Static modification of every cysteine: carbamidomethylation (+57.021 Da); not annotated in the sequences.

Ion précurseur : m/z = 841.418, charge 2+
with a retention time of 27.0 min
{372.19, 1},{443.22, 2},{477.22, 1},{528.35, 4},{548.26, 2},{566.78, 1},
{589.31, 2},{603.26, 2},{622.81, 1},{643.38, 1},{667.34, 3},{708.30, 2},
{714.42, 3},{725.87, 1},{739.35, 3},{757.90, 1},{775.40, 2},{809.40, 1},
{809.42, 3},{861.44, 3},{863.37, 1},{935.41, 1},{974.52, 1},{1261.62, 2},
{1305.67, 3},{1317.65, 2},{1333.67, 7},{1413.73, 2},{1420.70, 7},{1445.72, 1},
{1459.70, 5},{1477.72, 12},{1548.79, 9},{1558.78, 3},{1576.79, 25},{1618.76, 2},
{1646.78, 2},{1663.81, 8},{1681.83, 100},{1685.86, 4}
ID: GTKIKDAM(+15.99)ICAGASGVS
Est. probability: 0.99
Calculated monoisotopic mass: 1680.8175 Da
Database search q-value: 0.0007
Source protein: Chymotrypsinogen A (P00766)
Protein positions: 173-189
Fragment assignments: 1681.83 = parent; 1576.79 = b16; 1477.72 = b15; 1548.79 = a16; 1420.70 = b14; 1333.67 = b13; 1459.70 = b15-H2O; 528.35 = b5; 667.34 = b13²⁺; 1558.78 = b16-H2O; 861.44 = b8; 739.35 = b15²⁺; 1305.67 = a13; 809.42 = parent-CH4SO²⁺; 714.42 = b7; 1413.73 = b15-CH4SO; 548.26 = y7; 708.30 = y8; 643.38 = b6; 477.22 = y6; 974.52 = b9; 622.81 = b12-H2O²⁺

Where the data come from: Sampled organism(s): Arabidopsis thaliana. The study maps in vitro phosphorylation sites of the Arabidopsis phosphatase BSU1 (Kelch domain, phosphatase domain and full-length protein) expressed in baculovirus-infected insect cells. The proteins were analysed alone (control) or after incubation with the GSK3 kinase BIN2 expressed in E. coli, with ATP and MgCl2. Digestion of the proteins employed chymotrypsin.